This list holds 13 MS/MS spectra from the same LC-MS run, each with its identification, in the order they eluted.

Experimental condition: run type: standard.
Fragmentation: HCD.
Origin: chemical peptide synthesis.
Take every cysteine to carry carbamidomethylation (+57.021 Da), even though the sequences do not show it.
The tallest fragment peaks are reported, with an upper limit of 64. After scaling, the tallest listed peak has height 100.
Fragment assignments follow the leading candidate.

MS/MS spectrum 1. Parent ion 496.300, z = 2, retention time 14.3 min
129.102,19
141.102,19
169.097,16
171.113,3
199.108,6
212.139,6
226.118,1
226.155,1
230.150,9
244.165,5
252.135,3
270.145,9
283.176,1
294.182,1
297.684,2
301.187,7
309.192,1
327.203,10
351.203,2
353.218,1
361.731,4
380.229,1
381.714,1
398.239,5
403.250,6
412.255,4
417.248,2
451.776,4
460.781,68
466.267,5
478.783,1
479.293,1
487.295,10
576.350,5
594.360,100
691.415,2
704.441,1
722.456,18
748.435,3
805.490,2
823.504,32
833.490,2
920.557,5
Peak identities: 594.360 [y6+] | 460.781 [y9++] | 823.504 [y8+] | 129.102 [y1-H2O+] | 141.102 [a2+] | 722.456 [y7+] | 169.097 [b2+] | 487.295 [precursor-H2O++] | 327.203 [PTK internal] | 230.150 [TK internal] | 270.145 [b3+] | 301.187 [y3+] | 212.139 [TK-H2O internal] | 199.108 [PT internal] | 403.250 [y8-H2O++] | 398.239 [b4+] | 244.165 [y2+] | 920.557 [y9+] | 412.255 [y8++] | 361.731 [y7++] | 451.776 [y9-H2O++] | 748.435 [b8+] | 252.135 [b3-H2O+] | 171.113 [PT-CO internal] | 691.415 [b7+] | 351.203 [PPVG internal] | 805.490 [y8-H2O+] | 297.684 [y6++] | 226.155 [y2-H2O+] | 309.192 [PTK-H2O internal] | 353.218 [y7-NH3++] | 380.229 [b4-H2O+] | 294.182 [PPV internal] | 283.176 [y3-H2O+]
Peptide candidates:
1. APTKPPVGPK | high, 99%

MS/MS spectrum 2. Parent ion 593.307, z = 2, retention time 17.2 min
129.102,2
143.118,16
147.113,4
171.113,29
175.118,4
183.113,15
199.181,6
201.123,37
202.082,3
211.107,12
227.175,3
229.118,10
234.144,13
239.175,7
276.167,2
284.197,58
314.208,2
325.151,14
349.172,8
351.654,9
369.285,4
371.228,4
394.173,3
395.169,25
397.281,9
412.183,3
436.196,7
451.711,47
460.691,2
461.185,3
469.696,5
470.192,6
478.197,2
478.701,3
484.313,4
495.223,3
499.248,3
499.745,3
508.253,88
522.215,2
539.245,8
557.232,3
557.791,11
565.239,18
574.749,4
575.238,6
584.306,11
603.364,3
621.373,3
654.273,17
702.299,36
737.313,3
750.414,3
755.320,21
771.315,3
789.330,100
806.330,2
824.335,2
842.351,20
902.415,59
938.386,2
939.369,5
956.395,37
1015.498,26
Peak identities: 789.330 [y6+] | 508.253 [y8++] | 902.415 [y7+] | 284.197 [b3+] | 451.711 [y7++] | 201.123 [IS internal] | 702.299 [y5+] | 171.113 [b2+] | 1015.498 [y8+] | 395.169 [y6++] | 565.239 [y4+] | 143.118 [a2+] | 183.113 [IS-H2O internal] | 557.791 [y9++] | 584.306 [precursor-H2O++] | 397.281 [b4+] | 351.654 [y5++] | 436.196 [y3+] | 199.181 [II-CO internal] | 484.313 [b5+] | 175.118 [y1+] | 369.285 [a4+] | 603.364 [b6-H2O+] | 227.175 [II internal] | 771.315 [y6-H2O+] | 499.745 [y8-H2O++ isotope] | 499.248 [y8-H2O++] | 750.414 [b7+] | 621.373 [b6+] | 314.208 [IIS internal] | 276.167 [y2+]
Peptide candidates:
1. AVIISHECTR | high, 99%

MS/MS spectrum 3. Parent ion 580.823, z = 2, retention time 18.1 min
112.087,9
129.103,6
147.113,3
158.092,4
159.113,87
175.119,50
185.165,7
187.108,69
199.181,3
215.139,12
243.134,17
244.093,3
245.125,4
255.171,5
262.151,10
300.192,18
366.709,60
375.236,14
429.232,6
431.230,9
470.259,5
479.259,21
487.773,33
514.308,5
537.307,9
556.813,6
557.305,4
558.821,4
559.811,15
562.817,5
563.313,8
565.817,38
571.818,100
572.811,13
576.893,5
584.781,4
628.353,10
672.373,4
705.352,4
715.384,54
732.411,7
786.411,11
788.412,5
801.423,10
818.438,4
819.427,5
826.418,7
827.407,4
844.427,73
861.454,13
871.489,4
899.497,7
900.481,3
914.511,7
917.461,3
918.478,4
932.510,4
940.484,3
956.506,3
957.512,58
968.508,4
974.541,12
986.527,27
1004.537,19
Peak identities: 571.818 [precursor-H2O++] | 159.113 [a2+] | 844.427 [y7-NH3+] | 187.108 [b2+] | 366.709 [y6++] | 957.512 [y8-NH3+] | 715.384 [y6-NH3+] | 175.119 [y1+] | 487.773 [y8++] | 986.527 [b9+] | 479.259 [y8-NH3++] | 300.192 [b3+] | 243.134 [IE internal] | 375.236 [y3+] | 861.454 [y7+] | 974.541 [y8+] | 215.139 [IE-CO internal] | 786.411 [b7+] | 628.353 [y5-NH3+] | 262.151 [y2+] | 112.087 [imm. R-NH3] | 537.307 [y9++] | 431.230 [y7++] | 899.497 [b8+] | 732.411 [y6+] | 429.232 [b4+] | 514.308 [y4-NH3+] | 245.125 [y2-NH3+] | 968.508 [b9-H2O+] | 158.092 [y1-NH3+]
Peptide candidates:
1. SVIESNRISR | high, 99%

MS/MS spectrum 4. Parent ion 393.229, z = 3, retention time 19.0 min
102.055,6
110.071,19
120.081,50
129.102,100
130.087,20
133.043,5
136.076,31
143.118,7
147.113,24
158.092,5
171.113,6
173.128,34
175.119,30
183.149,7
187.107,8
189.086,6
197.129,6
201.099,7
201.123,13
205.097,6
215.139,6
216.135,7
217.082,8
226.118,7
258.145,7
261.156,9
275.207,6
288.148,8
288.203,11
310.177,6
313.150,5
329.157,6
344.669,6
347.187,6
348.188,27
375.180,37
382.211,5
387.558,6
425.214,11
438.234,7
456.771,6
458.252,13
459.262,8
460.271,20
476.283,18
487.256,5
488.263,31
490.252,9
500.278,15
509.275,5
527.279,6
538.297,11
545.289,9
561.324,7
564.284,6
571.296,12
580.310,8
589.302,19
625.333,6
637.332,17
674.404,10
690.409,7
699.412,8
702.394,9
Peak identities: 129.102 [y1-H2O+] | 375.180 [b3+] | 488.263 [b4+] | 348.188 [y3+] | 147.113 [y1+] | 460.271 [a4+] | 130.087 [y1-NH3+] | 589.302 [b5+] | 476.283 [y4+] | 571.296 [b5-H2O+] | 702.394 [b6+] | 261.156 [y2+] | 288.148 [b2+] | 459.262 [b8++] | 690.409 [y6+] | 347.187 [a3+] | 387.558 [precursor-NH3+++]
Peptide candidates:
1. RMSLTLKSNK | high, 99%

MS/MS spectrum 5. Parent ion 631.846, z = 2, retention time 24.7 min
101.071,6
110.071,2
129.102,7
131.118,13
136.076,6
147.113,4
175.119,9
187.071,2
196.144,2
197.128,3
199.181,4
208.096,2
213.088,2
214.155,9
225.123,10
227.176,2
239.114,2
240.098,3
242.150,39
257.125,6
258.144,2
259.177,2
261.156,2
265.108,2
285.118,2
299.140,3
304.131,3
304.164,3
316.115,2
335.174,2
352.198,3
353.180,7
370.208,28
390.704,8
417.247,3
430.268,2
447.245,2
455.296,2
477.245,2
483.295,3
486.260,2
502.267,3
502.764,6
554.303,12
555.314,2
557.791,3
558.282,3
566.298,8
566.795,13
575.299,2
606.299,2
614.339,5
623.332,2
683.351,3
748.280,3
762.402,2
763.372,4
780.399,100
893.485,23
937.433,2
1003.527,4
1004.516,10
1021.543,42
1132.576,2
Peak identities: 780.399 [y6+] | 1021.543 [y8+] | 242.150 [b2+] | 370.208 [b3+] | 893.485 [y7+] | 566.795 [y9-NH3++] | 554.303 [y4+] | 1004.516 [y8-NH3+] | 225.123 [b2-NH3+] | 175.119 [y1+] | 214.155 [a2+] | 390.704 [y6++] | 566.298 [y9-H2O++] | 353.180 [b3-NH3+] | 502.764 [y8-NH3++] | 257.125 [QQ internal] | 101.071 [imm. Q] | 1003.527 [y8-H2O+] | 763.372 [y6-NH3+] | 502.267 [y8-H2O++] | 683.351 [y5+] | 417.247 [y3+] | 483.295 [b4+] | 304.164 [y2+] | 352.198 [b3-H2O+] | 623.332 [precursor-NH3++] | 575.299 [y9++] | 110.071 [imm. H] | 1132.576 [y9-NH3+] | 477.245 [LPEH internal] | 447.245 [y7++] | 455.296 [a4+]
Peptide candidates:
1. LQQLPEHLER | high, 99%

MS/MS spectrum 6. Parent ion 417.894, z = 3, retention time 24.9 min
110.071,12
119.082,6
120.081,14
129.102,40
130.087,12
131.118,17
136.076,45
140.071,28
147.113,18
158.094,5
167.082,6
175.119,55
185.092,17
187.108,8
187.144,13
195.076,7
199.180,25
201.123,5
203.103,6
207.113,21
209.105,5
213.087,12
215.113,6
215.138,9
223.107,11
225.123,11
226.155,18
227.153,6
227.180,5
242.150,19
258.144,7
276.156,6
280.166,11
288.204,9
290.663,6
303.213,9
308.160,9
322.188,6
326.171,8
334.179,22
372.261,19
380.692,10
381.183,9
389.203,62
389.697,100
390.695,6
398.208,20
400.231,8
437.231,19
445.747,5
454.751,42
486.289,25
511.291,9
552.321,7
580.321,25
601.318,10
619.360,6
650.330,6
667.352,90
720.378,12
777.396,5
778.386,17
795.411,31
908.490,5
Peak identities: 389.697 [y6-NH3++] | 667.352 [y5+] | 389.203 [y6-H2O++] | 175.119 [y1+] | 136.076 [imm. Y] | 454.751 [y7++] | 795.411 [y6+] | 580.321 [y4+] | 334.179 [y5++] | 398.208 [y6++] | 242.150 [LQ internal] | 778.386 [y6-NH3+] | 187.144 [TL-CO internal] | 213.087 [b2-H2O+] | 303.213 [y2+] | 215.138 [TL internal] | 511.291 [y8++] | 400.231 [y3-NH3+] | 326.171 [b3-H2O+] | 650.330 [y5-NH3+] | 203.103 [a2+] | 290.663 [y4++] | 158.094 [y1-NH3+] | 908.490 [y7+] | 445.747 [y7-H2O++] | 777.396 [y6-H2O+]
Peptide candidates:
1. ETLLQSYNKR | high, 99%

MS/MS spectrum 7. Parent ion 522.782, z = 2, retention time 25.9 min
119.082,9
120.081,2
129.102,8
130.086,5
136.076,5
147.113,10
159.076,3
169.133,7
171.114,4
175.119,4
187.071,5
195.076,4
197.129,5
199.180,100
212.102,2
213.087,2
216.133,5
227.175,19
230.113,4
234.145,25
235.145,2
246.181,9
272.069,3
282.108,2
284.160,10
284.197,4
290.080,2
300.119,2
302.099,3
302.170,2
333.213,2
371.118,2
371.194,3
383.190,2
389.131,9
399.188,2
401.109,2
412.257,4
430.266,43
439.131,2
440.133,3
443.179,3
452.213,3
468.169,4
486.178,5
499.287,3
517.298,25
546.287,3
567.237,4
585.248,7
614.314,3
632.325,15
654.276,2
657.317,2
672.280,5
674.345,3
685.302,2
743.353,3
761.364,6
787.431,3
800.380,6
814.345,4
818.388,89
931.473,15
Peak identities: 199.180 [a2+] | 818.388 [y8+] | 430.266 [y4+] | 234.145 [y2+] | 517.298 [y5+] | 227.175 [b2+] | 931.473 [y9+] | 632.325 [y6+] | 147.113 [y1+] | 284.160 [SPV internal] | 389.131 [GEDS internal] | 129.102 [y1-H2O+] | 169.133 [PV-CO internal] | 761.364 [y7+] | 800.380 [y8-H2O+] | 197.129 [PV internal] | 130.086 [y1-NH3+] | 216.133 [y2-H2O+] | 187.071 [GE internal] | 412.257 [y4-H2O+] | 171.114 [LG internal] | 284.197 [b3+] | 499.287 [y5-H2O+] | 159.076 [GE-CO internal] | 371.194 [SPVS internal] | 743.353 [y7-H2O+] | 614.314 [y6-H2O+] | 302.099 [GED internal] | 300.119 [DSP internal] | 333.213 [y3+] | 282.108 [DSP-H2O internal] | 399.188 [DSPV internal]
Peptide candidates:
1. LLGEDSPVSK | high, 99%

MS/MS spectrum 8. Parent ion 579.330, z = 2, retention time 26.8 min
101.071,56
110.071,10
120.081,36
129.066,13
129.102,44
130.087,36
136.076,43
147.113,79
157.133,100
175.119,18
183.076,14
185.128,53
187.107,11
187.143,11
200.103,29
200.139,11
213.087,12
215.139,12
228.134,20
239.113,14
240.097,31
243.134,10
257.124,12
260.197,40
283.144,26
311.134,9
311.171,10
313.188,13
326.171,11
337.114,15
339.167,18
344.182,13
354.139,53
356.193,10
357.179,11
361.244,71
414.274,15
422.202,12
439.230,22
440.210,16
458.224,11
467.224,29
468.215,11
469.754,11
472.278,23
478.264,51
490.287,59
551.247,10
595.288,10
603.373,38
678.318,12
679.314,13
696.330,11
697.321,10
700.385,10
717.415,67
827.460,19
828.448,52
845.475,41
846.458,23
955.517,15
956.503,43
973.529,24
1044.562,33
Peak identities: 157.133 [a2+] | 147.113 [y1+] | 361.244 [y3+] | 717.415 [y6+] | 490.287 [y4+] | 101.071 [imm. Q] | 185.128 [b2+] | 828.448 [y7-NH3+] | 478.264 [y8-H2O++] | 129.102 [y1-H2O+] | 956.503 [y8-NH3+] | 845.475 [y7+] | 260.197 [y2+] | 603.373 [y5+] | 130.087 [y1-NH3+] | 1044.562 [y9+] | 200.103 [AQ internal] | 973.529 [y8+] | 472.278 [y4-H2O+] | 228.134 [NL internal] | 827.460 [y7-H2O+] | 339.167 [NLE-H2O internal] | 955.517 [y8-H2O+] | 344.182 [LET internal] | 313.188 [b3+] | 257.124 [QQ internal] | 215.139 [TL internal] | 357.179 [NLE internal] | 458.224 [NLET internal] | 326.171 [LET-H2O internal] | 200.139 [NL-CO internal] | 187.143 [TL-CO internal] | 700.385 [y6-NH3+] | 243.134 [LE internal] | 356.193 [QNL internal]
Peptide candidates:
1. LAQQNLETLK | high, 99%

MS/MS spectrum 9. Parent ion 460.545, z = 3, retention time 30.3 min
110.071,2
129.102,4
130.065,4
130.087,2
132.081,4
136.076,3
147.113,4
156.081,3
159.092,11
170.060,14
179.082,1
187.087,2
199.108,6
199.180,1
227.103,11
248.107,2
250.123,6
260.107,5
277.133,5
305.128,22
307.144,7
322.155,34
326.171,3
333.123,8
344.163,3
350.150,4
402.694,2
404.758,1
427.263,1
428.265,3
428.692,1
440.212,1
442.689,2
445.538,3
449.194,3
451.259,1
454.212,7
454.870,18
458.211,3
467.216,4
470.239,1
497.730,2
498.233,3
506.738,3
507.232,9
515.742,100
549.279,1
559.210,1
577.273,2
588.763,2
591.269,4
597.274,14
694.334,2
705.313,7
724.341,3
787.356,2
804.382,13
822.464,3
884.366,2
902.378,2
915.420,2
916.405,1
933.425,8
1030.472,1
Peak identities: 515.742 [y8++] | 322.155 [a2+] | 454.870 [precursor-NH3+++] | 597.274 [y9++] | 804.382 [y6+] | 227.103 [PE internal] | 159.092 [imm. W] | 507.232 [y8-NH3++] | 933.425 [y7+] | 705.313 [y5+] | 307.144 [y2+] | 454.212 [y3+] | 199.108 [PE-CO internal] | 147.113 [y1+] | 591.269 [y4+] | 350.150 [b2+] | 467.216 [y7++] | 129.102 [y1-H2O+] | 506.738 [y8-H2O++] | 136.076 [imm. Y] | 344.163 [y8+++] | 458.211 [y7-H2O++] | 326.171 [PEV internal] | 724.341 [PEVNHF internal] | 402.694 [y6++] | 577.273 [PEVNH internal] | 130.087 [y1-NH3+] | 588.763 [y9-NH3++] | 787.356 [y6-NH3+] | 110.071 [imm. H] | 915.420 [y7-H2O+] | 440.212 [PEVN internal] | 559.210 [NHFC internal] | 916.405 [y7-NH3+] | 1030.472 [y8+]
Peptide candidates:
1. WYPEVNHFCK | high, 99%

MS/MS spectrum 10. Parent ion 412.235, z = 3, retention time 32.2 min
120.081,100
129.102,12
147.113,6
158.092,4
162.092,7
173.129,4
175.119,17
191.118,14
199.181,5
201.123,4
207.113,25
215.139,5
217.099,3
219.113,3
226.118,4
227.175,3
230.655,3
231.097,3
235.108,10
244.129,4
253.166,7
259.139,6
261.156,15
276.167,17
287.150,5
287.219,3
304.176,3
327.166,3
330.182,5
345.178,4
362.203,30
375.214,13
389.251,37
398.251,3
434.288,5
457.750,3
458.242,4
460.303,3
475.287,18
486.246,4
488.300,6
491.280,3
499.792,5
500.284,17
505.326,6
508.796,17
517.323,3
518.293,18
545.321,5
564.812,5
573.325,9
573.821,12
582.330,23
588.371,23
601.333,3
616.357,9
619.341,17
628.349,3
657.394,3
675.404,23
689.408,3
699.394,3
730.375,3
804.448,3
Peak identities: 120.081 [imm. F] | 389.251 [y3+] | 582.330 [y9++] | 518.293 [y4+] | 619.341 [y5+] | 276.167 [y2+] | 508.796 [y8++] | 500.284 [y4-H2O+] | 175.119 [y1+] | 191.118 [a2+] | 375.214 [b3+] | 573.821 [y9-NH3++] | 573.325 [y9-H2O++] | 616.357 [b5+] | 259.139 [y2-NH3+] | 488.300 [b4+] | 215.139 [LT internal] | 545.321 [FRLQ internal] | 499.792 [y8-H2O++] | 158.092 [y1-NH3+] | 304.176 [FR internal] | 231.097 [TE internal] | 699.394 [b6-H2O+] | 730.375 [y6-NH3+] | 460.303 [a4+] | 601.333 [y5-H2O+] | 398.251 [RLQ internal] | 219.113 [b2+]
Peptide candidates:
1. AFRLQTELTR | high, 99%

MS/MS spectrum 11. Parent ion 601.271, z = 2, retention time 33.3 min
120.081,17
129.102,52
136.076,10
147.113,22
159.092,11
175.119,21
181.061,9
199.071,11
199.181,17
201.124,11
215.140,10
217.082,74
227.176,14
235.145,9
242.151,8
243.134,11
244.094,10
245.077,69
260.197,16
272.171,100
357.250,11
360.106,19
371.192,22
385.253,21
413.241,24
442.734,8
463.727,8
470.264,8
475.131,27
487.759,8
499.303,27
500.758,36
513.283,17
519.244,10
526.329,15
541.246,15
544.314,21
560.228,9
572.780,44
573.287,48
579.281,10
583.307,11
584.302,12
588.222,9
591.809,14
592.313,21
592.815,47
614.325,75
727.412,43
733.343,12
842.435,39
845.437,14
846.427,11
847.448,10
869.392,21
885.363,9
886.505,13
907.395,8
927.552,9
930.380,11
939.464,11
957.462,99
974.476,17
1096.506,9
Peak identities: 272.171 [y2+] | 957.462 [y8+] | 614.325 [y5+] | 217.082 [a2+] | 245.077 [b2+] | 727.412 [y6+] | 842.435 [y7+] | 499.303 [y4+] | 475.131 [b4+] | 175.119 [y1+] | 385.253 [y3+] | 360.106 [b3+]
Peptide candidates:
1. DEDDLDNIPR | high, 99%

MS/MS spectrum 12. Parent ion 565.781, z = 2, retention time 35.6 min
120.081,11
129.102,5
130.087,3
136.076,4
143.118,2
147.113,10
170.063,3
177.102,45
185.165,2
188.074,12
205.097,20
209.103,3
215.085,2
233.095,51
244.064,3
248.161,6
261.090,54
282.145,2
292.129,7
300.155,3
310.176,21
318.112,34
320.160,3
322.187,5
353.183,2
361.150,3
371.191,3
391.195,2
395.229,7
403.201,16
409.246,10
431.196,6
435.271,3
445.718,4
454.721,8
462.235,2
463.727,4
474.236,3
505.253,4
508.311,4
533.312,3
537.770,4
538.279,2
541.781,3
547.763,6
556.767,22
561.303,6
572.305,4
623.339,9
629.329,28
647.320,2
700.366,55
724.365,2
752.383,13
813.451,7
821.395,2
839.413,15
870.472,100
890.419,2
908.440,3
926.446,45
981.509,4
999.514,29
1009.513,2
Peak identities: 870.472 [y8+] | 700.366 [y6+] | 261.090 [b2+] | 233.095 [a2+] | 318.112 [b3+] | 999.514 [y9+] | 629.329 [y5+] | 310.176 [y2+] | 403.201 [a4+] | 147.113 [y1+] | 409.246 [y3+] | 813.451 [y7+] | 292.129 [AGY internal] | 431.196 [b4+] | 129.102 [y1-H2O+] | 981.509 [y9-H2O+] | 572.305 [y4+] | 136.076 [imm. Y] | 320.160 [GYV internal] | 300.155 [EGL internal] | 371.191 [EGLA internal] | 130.087 [y1-NH3+] | 391.195 [AGYV internal] | 282.145 [EGL-H2O internal]
Peptide candidates:
1. MEGLAGYVYK | high, 99%

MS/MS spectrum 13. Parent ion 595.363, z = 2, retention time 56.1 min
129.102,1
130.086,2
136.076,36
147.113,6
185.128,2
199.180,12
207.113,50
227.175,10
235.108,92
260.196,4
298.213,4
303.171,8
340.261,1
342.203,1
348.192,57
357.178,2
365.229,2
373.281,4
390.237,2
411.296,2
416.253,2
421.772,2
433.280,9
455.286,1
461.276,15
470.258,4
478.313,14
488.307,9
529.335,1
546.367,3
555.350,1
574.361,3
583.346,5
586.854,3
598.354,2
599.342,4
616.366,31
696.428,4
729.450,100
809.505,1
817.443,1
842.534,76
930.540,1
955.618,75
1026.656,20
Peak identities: 729.450 [y6+] | 235.108 [b2+] | 842.534 [y7+] | 955.618 [y8+] | 348.192 [b3+] | 207.113 [a2+] | 136.076 [imm. Y] | 616.366 [y5+] | 1026.656 [y9+] | 461.276 [b4+] | 478.313 [y8++] | 199.180 [LL-CO internal] | 227.175 [LL internal] | 433.280 [a4+] | 488.307 [y4+] | 147.113 [y1+] | 260.196 [y2+] | 298.213 [ALL internal] | 599.342 [y5-NH3+] | 470.258 [LLQD internal] | 373.281 [y3+] | 574.361 [b5+] | 586.854 [precursor-NH3++] | 546.367 [a5+] | 598.354 [y5-H2O+] | 357.178 [LQD internal] | 421.772 [y7++] | 411.296 [ALLL internal] | 130.086 [y1-NH3+] | 185.128 [AL internal] | 365.229 [y6++] | 340.261 [LLL internal] | 817.443 [b7+] | 129.102 [y1-H2O+] | 342.203 [DLL internal]
Peptide candidates:
1. YALLLQDLLK | high, 99%